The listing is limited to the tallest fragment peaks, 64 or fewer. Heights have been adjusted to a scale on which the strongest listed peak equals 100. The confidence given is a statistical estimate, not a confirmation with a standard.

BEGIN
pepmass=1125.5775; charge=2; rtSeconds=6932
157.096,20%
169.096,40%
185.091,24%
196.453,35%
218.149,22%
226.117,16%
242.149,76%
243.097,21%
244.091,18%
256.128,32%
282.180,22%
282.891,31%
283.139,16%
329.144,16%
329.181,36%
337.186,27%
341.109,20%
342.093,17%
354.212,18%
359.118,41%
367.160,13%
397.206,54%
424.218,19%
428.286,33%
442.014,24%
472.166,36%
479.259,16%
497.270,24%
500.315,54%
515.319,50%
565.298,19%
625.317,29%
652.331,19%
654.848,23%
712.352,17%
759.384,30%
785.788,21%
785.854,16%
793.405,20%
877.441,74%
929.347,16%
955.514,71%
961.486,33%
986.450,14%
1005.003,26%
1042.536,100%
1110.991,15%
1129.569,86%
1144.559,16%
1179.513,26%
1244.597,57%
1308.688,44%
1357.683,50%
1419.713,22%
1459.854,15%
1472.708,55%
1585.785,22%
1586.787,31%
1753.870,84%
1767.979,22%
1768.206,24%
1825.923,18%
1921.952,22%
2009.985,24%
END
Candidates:
1. IQSPAPALDLDSPSVEDSPLAK (0.99)
Mods: none; Formula: C98H160N24O36; Monoisotopic mass: 2249.1427 Da; Error: -1.0 ppm; Backbone bonds with an ion: 13 of 21; Species: Sparus aurata; Measured neutral mass: 2249.140 Da
Ion assignments: 157.10 -> SP-CO internal, 169.10 -> PA internal, 185.09 -> SP internal, 218.15 -> y2, 242.15 -> b2, 256.13 -> SPA internal, 282.18 -> PAL internal, 329.18 -> b3, 337.19 -> PAPA internal, 397.21 -> PALD internal, 428.29 -> y4, 479.26 -> b5-H2O, 497.27 -> b5, 515.32 -> y5, 565.30 -> PAPALD internal, 625.32 -> PALDLD internal, 759.38 -> y7, 793.41 -> y15(2+), 877.44 -> y17(2+), 961.49 -> y19(2+), 1005.00 -> y20(2+), 1042.54 -> y10, 1129.57 -> y11, 1244.60 -> y12, 1357.68 -> y13, 1472.71 -> y14, 1585.79 -> y15, 1586.79 -> y15 M+1, 1753.87 -> y17, 1921.95 -> y19

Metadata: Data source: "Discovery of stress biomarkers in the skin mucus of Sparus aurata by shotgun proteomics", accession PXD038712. Organism of origin: Sparus aurata. Skin mucus diluted, solubilised with DTT/EDTA buffer, cleaned up with a 2D clean-up kit, SP3 preparation, trypsin/LysC digestion; nanoLC C18 (50 cm) on Q Exactive, positive DDA top-10 HCD. The sample: material: skin mucus; treatment: hypoxia. Enzymatic digestion was performed using trypsin. The spectra were recorded on Q Exactive.